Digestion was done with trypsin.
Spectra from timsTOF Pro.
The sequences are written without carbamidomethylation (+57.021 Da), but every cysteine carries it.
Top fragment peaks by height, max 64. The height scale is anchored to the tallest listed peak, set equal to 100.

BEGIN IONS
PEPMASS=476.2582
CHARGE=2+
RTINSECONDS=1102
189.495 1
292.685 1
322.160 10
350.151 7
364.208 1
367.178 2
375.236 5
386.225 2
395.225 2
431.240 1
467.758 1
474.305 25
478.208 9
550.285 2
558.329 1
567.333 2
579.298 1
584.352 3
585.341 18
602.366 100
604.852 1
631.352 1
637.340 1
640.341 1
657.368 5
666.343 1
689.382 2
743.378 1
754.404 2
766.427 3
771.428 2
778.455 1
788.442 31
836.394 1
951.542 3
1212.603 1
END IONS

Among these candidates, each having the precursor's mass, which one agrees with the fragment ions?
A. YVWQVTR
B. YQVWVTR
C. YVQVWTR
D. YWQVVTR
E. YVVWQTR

Answer: D
b and y ions matched to peaks: 3 for A, 2 for B, 2 for C, 6 for D and 2 for E.

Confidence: 99%
Fragment annotation:
* 602.37 = y5
* 788.44 = y6
* 474.31 = y4
* 585.34 = y5-NH3
* 478.21 = b3
* 350.15 = b2
* 375.24 = y3
* 584.35 = y5-H2O